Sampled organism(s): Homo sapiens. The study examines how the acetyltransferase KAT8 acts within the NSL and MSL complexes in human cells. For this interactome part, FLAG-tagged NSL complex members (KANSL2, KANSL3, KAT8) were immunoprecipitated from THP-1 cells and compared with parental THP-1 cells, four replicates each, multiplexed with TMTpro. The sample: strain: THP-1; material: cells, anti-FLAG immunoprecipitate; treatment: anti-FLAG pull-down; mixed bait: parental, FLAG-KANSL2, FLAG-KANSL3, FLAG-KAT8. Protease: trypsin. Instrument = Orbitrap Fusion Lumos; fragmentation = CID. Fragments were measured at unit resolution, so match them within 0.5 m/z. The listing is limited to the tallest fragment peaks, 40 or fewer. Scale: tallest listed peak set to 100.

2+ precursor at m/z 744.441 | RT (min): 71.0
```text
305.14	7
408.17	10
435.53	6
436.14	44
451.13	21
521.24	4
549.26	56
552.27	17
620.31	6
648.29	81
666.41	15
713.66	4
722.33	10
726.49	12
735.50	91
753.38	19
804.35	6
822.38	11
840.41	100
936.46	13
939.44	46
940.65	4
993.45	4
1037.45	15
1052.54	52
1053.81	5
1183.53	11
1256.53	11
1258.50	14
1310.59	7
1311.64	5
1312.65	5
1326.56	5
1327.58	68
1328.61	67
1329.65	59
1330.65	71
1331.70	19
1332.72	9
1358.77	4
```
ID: [+304.2071]-MLVSSNTK[+304.2071]
Match confidence: near certain, 99%
PTMs: a TMTpro tag on the N-terminus and a TMTpro tag on K8; Bonds covered: 7 of 7; Species: Homo sapiens; Measured neutral mass: 1486.867 Da; Residues the ladder does not order: none
Explained peaks: y1 (451.13), y2 (552.27), y3 (666.41), y4 (753.38), y5 (840.41), y6 (939.44), y7 (1052.54), b1 (436.14), b2 (549.26), b3 (648.29), b5 (822.38), b6 (936.46), b7 (1037.45), b5-H2O (804.35), a1 (408.17), a2 (521.24), a3 (620.31), precursor-H2O²⁺ (735.50)